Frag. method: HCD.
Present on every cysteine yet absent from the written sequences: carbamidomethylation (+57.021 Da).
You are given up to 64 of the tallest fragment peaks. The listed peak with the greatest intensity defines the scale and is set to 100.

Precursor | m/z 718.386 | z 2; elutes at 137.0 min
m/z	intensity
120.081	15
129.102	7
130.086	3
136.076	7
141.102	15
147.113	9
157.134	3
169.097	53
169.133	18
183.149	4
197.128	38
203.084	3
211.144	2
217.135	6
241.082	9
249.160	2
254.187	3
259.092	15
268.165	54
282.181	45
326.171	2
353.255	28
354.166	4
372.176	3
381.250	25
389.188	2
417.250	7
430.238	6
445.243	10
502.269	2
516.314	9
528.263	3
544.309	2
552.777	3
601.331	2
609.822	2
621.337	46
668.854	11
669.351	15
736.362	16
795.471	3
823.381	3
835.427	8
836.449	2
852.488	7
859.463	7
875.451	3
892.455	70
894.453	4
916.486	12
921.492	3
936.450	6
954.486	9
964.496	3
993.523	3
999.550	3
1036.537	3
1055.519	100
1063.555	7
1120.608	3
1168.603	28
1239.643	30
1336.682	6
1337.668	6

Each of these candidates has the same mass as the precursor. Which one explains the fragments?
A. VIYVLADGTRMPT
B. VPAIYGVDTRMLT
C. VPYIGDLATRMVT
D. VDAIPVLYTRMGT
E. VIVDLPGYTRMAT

B, VPAIYGVDTRMLT.

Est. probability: 0.99
Identified fragments: imm. Y = 136.076, PA-CO internal = 141.102, PA internal = 169.097, a2 = 169.133, b2 = 197.128, b3 = 268.165, PAI internal = 282.181, a4 = 353.255, b4 = 381.250, PAIY internal = 445.243, PAIYG internal = 502.269, a5 = 516.314, y9^2+ = 528.263, b5 = 544.309, b6 = 601.331, y5 = 621.337, y12^2+ = 668.854, y12^2+ M+1 = 669.351, y6 = 736.362, y7 = 835.427, y8 = 892.455, b9 = 916.486, y9 = 1055.519, y10 = 1168.603, y11 = 1239.643, y12 = 1336.682